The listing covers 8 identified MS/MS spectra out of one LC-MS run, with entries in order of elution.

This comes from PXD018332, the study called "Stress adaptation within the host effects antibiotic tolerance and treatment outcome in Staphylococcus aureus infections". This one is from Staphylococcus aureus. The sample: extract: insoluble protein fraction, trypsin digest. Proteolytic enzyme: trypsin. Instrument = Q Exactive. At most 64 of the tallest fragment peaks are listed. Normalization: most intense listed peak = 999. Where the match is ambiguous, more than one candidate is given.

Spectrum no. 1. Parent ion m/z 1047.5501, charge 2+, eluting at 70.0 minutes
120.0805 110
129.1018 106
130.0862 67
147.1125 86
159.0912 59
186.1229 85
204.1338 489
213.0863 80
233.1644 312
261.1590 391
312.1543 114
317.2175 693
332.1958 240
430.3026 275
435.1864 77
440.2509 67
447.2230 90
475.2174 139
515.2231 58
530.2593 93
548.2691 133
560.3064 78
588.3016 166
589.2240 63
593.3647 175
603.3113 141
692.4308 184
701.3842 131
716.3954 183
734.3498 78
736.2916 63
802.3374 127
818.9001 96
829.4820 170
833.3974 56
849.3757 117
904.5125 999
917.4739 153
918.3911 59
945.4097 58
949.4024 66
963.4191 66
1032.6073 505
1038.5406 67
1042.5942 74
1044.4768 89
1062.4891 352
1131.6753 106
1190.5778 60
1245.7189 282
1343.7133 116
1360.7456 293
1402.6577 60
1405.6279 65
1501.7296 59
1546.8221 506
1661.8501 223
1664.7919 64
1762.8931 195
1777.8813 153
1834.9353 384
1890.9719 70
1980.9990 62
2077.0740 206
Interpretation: LFATDWDNVKPDVYILGK (prob. 99%)
Observed mass: 2093.086 Da
Order taken from the database: P11-D12
Explained peaks:
120.0805 110 immonium F
129.1018 106 y1-H2O
130.0862 67 y1-NH3
147.1125 86 y1
159.0912 59 immonium W
186.1229 85 y2-H2O
204.1338 489 y2
213.0863 80 internal PD
233.1644 312 a2
261.1590 391 b2
312.1543 114 internal PDV
317.2175 693 y3
332.1958 240 b3
430.3026 275 y4
435.1864 77 internal FATD
440.2509 67 internal VKPD
447.2230 90 unknown
475.2174 139 internal PDVY
515.2231 58 internal WDNV
530.2593 93 b5-H2O
548.2691 133 b5
560.3064 78 unknown
588.3016 166 internal PDVYI
589.2240 63 unknown
593.3647 175 y5
603.3113 141 unknown
692.4308 184 y6
701.3842 131 internal PDVYIL
716.3954 183 unknown
734.3498 78 b6
736.2916 63 unknown
802.3374 127 unknown
818.9001 96 unknown
829.4820 170 unknown
833.3974 56 unknown
849.3757 117 b7
904.5125 999 y8
917.4739 153 y16 2+
918.3911 59 unknown
945.4097 58 b8-H2O
949.4024 66 unknown
963.4191 66 b8
1032.6073 505 y9
1038.5406 67 prec-H2O 2+
1042.5942 74 unknown
1044.4768 89 b9-H2O
1062.4891 352 b9
1131.6753 106 y10
1190.5778 60 b10
1245.7189 282 y11
1343.7133 116 y12-NH3
1360.7456 293 y12
1402.6577 60 b12
1405.6279 65 unknown
1501.7296 59 b13
1546.8221 506 y13
1661.8501 223 y14
1664.7919 64 b14
1762.8931 195 y15
1777.8813 153 b15
1834.9353 384 unknown
1890.9719 70 b16
1980.9990 62 y17
2077.0740 206 unknown

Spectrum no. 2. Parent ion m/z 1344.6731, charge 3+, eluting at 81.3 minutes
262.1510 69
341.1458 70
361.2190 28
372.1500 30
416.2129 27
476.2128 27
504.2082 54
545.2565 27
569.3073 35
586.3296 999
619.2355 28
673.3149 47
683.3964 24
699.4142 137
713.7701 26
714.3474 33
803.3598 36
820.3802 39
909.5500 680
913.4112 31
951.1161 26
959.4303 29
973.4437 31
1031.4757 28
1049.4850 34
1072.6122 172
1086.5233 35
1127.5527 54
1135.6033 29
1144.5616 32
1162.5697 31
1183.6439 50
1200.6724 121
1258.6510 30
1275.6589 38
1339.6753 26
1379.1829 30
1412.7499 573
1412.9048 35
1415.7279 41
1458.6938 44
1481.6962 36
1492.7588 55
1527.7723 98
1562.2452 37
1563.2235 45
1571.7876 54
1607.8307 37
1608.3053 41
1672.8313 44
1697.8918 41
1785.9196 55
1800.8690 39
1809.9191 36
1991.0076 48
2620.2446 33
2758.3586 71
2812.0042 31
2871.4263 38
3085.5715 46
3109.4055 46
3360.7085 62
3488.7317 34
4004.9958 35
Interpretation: LSTNEQFQTLITSGHSEFNLSGLDPDQYPLLPQVSR (prob. 98%)
Observed mass: 4030.997 Da
Order taken from the database: L1-N4, Q8-T9, T12-S21, G22-L23, P25-D26, P29-L30, P32-Q33, S35-R36
Explained peaks:
262.1510 69 y2
341.1458 70 internal PDQ
361.2190 28 y3
372.1500 30 internal NEQ
416.2129 27 b4
476.2128 27 unknown
504.2082 54 internal PDQY
545.2565 27 b5
569.3073 35 y5-NH3
586.3296 999 y5
619.2355 28 unknown
673.3149 47 b6
683.3964 24 unknown
699.4142 137 y6
713.7701 26 unknown
714.3474 33 internal PDQYPL
803.3598 36 b7-NH3
820.3802 39 b7
909.5500 680 y8
913.4112 31 unknown
951.1161 26 unknown
959.4303 29 unknown
973.4437 31 unknown
1031.4757 28 b9-H2O
1049.4850 34 b9
1072.6122 172 y9
1086.5233 35 unknown
1127.5527 54 unknown
1135.6033 29 unknown
1144.5616 32 unknown
1162.5697 31 b10
1183.6439 50 y10-NH3
1200.6724 121 y10
1258.6510 30 unknown
1275.6589 38 b11
1339.6753 26 unknown
1379.1829 30 y25 2+
1412.7499 573 y12
1412.9048 35 unknown
1415.7279 41 unknown
1458.6938 44 unknown
1481.6962 36 unknown
1492.7588 55 unknown
1527.7723 98 y13
1562.2452 37 unknown
1563.2235 45 unknown
1571.7876 54 unknown
1607.8307 37 unknown
1608.3053 41 unknown
1672.8313 44 unknown
1697.8918 41 y15
1785.9196 55 unknown
1800.8690 39 unknown
1809.9191 36 unknown
1991.0076 48 unknown
2620.2446 33 b24
2758.3586 71 unknown
2812.0042 31 unknown
2871.4263 38 unknown
3085.5715 46 unknown
3109.4055 46 unknown
3360.7085 62 unknown
3488.7317 34 unknown
4004.9958 35 unknown

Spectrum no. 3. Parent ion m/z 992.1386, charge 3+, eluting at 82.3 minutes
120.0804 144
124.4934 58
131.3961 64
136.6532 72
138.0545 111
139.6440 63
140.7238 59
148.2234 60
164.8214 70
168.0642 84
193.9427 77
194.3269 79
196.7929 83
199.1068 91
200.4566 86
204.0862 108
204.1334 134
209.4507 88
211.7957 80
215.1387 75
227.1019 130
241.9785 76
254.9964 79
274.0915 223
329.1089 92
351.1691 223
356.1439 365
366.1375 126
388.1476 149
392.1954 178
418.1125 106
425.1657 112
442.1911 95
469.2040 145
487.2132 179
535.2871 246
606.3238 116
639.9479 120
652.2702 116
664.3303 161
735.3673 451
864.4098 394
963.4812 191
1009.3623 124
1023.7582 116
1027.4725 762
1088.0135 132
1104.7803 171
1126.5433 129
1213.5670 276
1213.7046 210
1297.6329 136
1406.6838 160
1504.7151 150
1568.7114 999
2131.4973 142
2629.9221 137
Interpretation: SENGVISNPFFLTPEESVYEAEALM[Oxidation]GK (prob. 90%)
Observed mass: 2973.394 Da
Order taken from the database: S1-G4, I6-T13, P14-E16, A23-L24, G26-K27
Explained peaks:
120.0804 144 immonium F
124.4934 58 unknown
131.3961 64 unknown
136.6532 72 unknown
138.0545 111 unknown
139.6440 63 unknown
140.7238 59 unknown
148.2234 60 unknown
164.8214 70 unknown
168.0642 84 unknown
193.9427 77 unknown
194.3269 79 unknown
196.7929 83 unknown
199.1068 91 internal TP
200.4566 86 unknown
204.0862 108 unknown
204.1334 134 y2
209.4507 88 unknown
211.7957 80 unknown
215.1387 75 internal LT
227.1019 130 internal PE
241.9785 76 unknown
254.9964 79 unknown
274.0915 223 unknown
329.1089 92 unknown
351.1691 223 y3
356.1439 365 internal PEE
366.1375 126 unknown
388.1476 149 b4
392.1954 178 internal PFF
418.1125 106 unknown
425.1657 112 unknown
442.1911 95 unknown
469.2040 145 b5-H2O
487.2132 179 b5
535.2871 246 y5
606.3238 116 internal PFFLT
639.9479 120 unknown
652.2702 116 unknown
664.3303 161 y6
735.3673 451 y7
864.4098 394 y8
963.4812 191 y9-CH4SO
1009.3623 124 unknown
1023.7582 116 unknown
1027.4725 762 y9
1088.0135 132 unknown
1104.7803 171 unknown
1126.5433 129 y10
1213.5670 276 y11
1213.7046 210 unknown
1297.6329 136 unknown
1406.6838 160 b13
1504.7151 150 y14-CH4SO
1568.7114 999 y14
2131.4973 142 unknown
2629.9221 137 unknown

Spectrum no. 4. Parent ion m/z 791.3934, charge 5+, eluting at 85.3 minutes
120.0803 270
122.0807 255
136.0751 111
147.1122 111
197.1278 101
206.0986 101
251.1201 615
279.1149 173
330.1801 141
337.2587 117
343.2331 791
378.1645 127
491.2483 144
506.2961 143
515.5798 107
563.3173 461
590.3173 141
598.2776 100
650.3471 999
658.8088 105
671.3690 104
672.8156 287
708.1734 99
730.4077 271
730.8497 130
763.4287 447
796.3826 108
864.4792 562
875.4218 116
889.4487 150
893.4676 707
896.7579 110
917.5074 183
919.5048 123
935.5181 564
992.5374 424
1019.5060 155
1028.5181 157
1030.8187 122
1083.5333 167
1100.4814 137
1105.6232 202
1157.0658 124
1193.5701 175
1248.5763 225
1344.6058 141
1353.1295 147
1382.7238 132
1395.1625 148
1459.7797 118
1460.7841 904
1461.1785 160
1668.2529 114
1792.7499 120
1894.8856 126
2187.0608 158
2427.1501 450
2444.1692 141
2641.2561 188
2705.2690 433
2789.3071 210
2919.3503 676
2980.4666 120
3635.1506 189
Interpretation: MFSTGNHPVEMLLPLHHLMEAGFDVDVATLSGYPVK (prob. 90%)
Observed mass: 3951.931 Da
Order taken from the database: M1-F2, S3-E10, M11-L12, L13-A21, G22-D24, V25-D26, P34-V35
Explained peaks:
120.0803 270 immonium F
122.0807 255 unknown
136.0751 111 immonium Y
147.1122 111 y1
197.1278 101 internal PV
206.0986 101 unknown
251.1201 615 a2
279.1149 173 b2
330.1801 141 unknown
337.2587 117 unknown
343.2331 791 y3
378.1645 127 unknown
491.2483 144 unknown
506.2961 143 y4
515.5798 107 unknown
563.3173 461 y5
590.3173 141 unknown
598.2776 100 unknown
650.3471 999 y6
658.8088 105 unknown
671.3690 104 unknown
672.8156 287 unknown
708.1734 99 unknown
730.4077 271 unknown
730.8497 130 unknown
763.4287 447 y7
796.3826 108 unknown
864.4792 562 y8
875.4218 116 unknown
889.4487 150 unknown
893.4676 707 unknown
896.7579 110 unknown
917.5074 183 y9-H2O
919.5048 123 unknown
935.5181 564 y9
992.5374 424 unknown
1019.5060 155 b18-NH3 2+
1028.5181 157 unknown
1030.8187 122 unknown
1083.5333 167 unknown
1100.4814 137 b10
1105.6232 202 unknown
1157.0658 124 unknown
1193.5701 175 b21 2+
1248.5763 225 unknown
1344.6058 141 b12
1353.1295 147 b24 2+
1382.7238 132 unknown
1395.1625 148 unknown
1459.7797 118 unknown
1460.7841 904 unknown
1461.1785 160 unknown
1668.2529 114 unknown
1792.7499 120 unknown
1894.8856 126 unknown
2187.0608 158 unknown
2427.1501 450 unknown
2444.1692 141 unknown
2641.2561 188 unknown
2705.2690 433 b24
2789.3071 210 unknown
2919.3503 676 b26
2980.4666 120 unknown
3635.1506 189 unknown

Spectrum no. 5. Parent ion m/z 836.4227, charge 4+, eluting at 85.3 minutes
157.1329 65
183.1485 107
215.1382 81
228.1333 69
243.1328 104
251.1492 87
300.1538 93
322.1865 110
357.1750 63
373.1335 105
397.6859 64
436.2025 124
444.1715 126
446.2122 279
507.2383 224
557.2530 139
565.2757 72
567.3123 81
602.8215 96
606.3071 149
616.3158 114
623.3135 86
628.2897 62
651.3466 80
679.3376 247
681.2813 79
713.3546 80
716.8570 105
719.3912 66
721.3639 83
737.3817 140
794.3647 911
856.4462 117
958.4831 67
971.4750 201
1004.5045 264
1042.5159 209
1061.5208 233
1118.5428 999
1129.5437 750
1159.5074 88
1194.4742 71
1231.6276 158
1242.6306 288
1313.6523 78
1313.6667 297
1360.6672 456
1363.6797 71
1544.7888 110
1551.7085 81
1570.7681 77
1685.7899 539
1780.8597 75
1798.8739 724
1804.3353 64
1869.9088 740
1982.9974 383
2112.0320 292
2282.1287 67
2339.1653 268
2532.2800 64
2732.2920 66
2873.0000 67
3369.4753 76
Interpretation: IHADEIDPLGGLELAIDEQAISADHLVASSDK (prob. 99%)
Observed mass: 3341.662 Da
Order taken from the database: I1-H2, D4-I6, S29-K32
Explained peaks:
157.1329 65 unknown
183.1485 107 unknown
215.1382 81 internal EI-CO
228.1333 69 internal LGG
243.1328 104 internal EI
251.1492 87 b2
300.1538 93 internal GLE
322.1865 110 b3
357.1750 63 internal GGLE
373.1335 105 internal DEQ
397.6859 64 b7 2+
436.2025 124 y4
444.1715 126 internal DEQA
446.2122 279 b8 2+
507.2383 224 y5
557.2530 139 unknown
565.2757 72 y11 2+
567.3123 81 internal PLGGLE
602.8215 96 unknown
606.3071 149 y6
616.3158 114 b12 2+
623.3135 86 unknown
628.2897 62 unknown
651.3466 80 a6
679.3376 247 b6
681.2813 79 unknown
713.3546 80 unknown
716.8570 105 unknown
719.3912 66 y7
721.3639 83 y14 2+
737.3817 140 b14 2+
794.3647 911 b7
856.4462 117 y8
958.4831 67 unknown
971.4750 201 y9
1004.5045 264 b9
1042.5159 209 y10
1061.5208 233 b10
1118.5428 999 b11
1129.5437 750 y11
1159.5074 88 unknown
1194.4742 71 unknown
1231.6276 158 b12
1242.6306 288 y12
1313.6523 78 unknown
1313.6667 297 y13
1360.6672 456 b13
1363.6797 71 unknown
1544.7888 110 b15
1551.7085 81 unknown
1570.7681 77 y15
1685.7899 539 y16
1780.8597 75 y17-H2O
1798.8739 724 y17
1804.3353 64 unknown
1869.9088 740 y18
1982.9974 383 y19
2112.0320 292 y20
2282.1287 67 y22
2339.1653 268 y23
2532.2800 64 y25-NH3
2732.2920 66 unknown
2873.0000 67 unknown
3369.4753 76 unknown

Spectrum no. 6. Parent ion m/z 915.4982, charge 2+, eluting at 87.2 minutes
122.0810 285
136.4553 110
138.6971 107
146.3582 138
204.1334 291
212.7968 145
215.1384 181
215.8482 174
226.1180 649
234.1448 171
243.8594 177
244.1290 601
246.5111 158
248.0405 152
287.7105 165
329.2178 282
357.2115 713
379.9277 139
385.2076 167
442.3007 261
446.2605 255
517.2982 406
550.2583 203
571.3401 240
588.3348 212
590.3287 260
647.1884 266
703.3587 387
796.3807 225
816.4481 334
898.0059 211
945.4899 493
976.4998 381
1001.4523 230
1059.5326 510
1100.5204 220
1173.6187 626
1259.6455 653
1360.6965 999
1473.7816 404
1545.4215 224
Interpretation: GSVLITSLNELDAALEGK (prob. 99%)
Observed mass: 1828.982 Da
Order taken from the database: G1-V3, S7-L8, L15-E16, G17-K18
Explained peaks:
122.0810 285 unknown
136.4553 110 unknown
138.6971 107 unknown
146.3582 138 unknown
204.1334 291 y2
212.7968 145 unknown
215.1384 181 internal IT
215.8482 174 unknown
226.1180 649 b3-H2O
234.1448 171 unknown
243.8594 177 unknown
244.1290 601 b3
246.5111 158 unknown
248.0405 152 unknown
287.7105 165 unknown
329.2178 282 a4
357.2115 713 b4
379.9277 139 unknown
385.2076 167 internal AALE
442.3007 261 unknown
446.2605 255 y4
517.2982 406 y5
550.2583 203 unknown
571.3401 240 b6
588.3348 212 y6
590.3287 260 unknown
647.1884 266 unknown
703.3587 387 y7
796.3807 225 unknown
816.4481 334 y8
898.0059 211 unknown
945.4899 493 y9
976.4998 381 unknown
1001.4523 230 unknown
1059.5326 510 y10
1100.5204 220 unknown
1173.6187 626 unknown
1259.6455 653 y12
1360.6965 999 y13
1473.7816 404 y14
1545.4215 224 unknown

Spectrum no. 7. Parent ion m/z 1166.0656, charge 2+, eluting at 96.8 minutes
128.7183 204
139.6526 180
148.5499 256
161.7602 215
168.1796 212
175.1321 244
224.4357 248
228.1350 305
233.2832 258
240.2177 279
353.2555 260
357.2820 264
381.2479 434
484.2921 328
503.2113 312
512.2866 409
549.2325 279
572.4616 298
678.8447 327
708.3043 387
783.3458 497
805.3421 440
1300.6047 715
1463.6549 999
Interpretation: GPLLMQDIYFLEQMSQFDR (prob. 90%)
Observed mass: 2330.117 Da
Order taken from the database: G1-L4, Q6-I8, F10-Q13, M14-R19
Explained peaks:
128.7183 204 unknown
139.6526 180 unknown
148.5499 256 unknown
161.7602 215 unknown
168.1796 212 unknown
175.1321 244 unknown
224.4357 248 unknown
228.1350 305 unknown
233.2832 258 unknown
240.2177 279 unknown
353.2555 260 a4
357.2820 264 unknown
381.2479 434 b4
484.2921 328 a5
503.2113 312 unknown
512.2866 409 b5
549.2325 279 unknown
572.4616 298 unknown
678.8447 327 unknown
708.3043 387 unknown
783.3458 497 y6
805.3421 440 unknown
1300.6047 715 y10
1463.6549 999 y11

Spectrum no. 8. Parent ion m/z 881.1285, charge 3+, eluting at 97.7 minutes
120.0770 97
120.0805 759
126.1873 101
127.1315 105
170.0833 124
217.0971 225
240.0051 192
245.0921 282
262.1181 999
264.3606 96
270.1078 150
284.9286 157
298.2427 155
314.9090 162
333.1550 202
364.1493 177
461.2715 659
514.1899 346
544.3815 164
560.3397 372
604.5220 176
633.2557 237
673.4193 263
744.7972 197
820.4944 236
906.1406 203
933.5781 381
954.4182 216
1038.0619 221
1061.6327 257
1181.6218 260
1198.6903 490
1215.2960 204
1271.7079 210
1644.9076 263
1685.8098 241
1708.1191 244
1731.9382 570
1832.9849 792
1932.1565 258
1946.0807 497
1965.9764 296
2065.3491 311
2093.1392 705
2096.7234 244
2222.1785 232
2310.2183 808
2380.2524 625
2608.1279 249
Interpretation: FNASEFLTSFDALHQLFIVSQVK (prob. 99%)
Observed mass: 2640.364 Da
Order taken from the database: F1-N2, F10-L13, S20-K23
Explained peaks:
120.0770 97 unknown
120.0805 759 immonium F
126.1873 101 unknown
127.1315 105 unknown
170.0833 124 unknown
217.0971 225 unknown
240.0051 192 unknown
245.0921 282 b2-NH3
262.1181 999 b2
264.3606 96 unknown
270.1078 150 unknown
284.9286 157 unknown
298.2427 155 unknown
314.9090 162 unknown
333.1550 202 b3
364.1493 177 internal SEF
461.2715 659 y4
514.1899 346 unknown
544.3815 164 unknown
560.3397 372 y5
604.5220 176 unknown
633.2557 237 unknown
673.4193 263 y6
744.7972 197 unknown
820.4944 236 y7
906.1406 203 unknown
933.5781 381 y8
954.4182 216 unknown
1038.0619 221 y18-H2O 2+
1061.6327 257 y9
1181.6218 260 y21-H2O 2+
1198.6903 490 y10
1215.2960 204 unknown
1271.7079 210 unknown
1644.9076 263 y14
1685.8098 241 unknown
1708.1191 244 unknown
1731.9382 570 y15
1832.9849 792 y16
1932.1565 258 unknown
1946.0807 497 y17
1965.9764 296 unknown
2065.3491 311 unknown
2093.1392 705 y18
2096.7234 244 unknown
2222.1785 232 y19
2310.2183 808 unknown
2380.2524 625 y21
2608.1279 249 unknown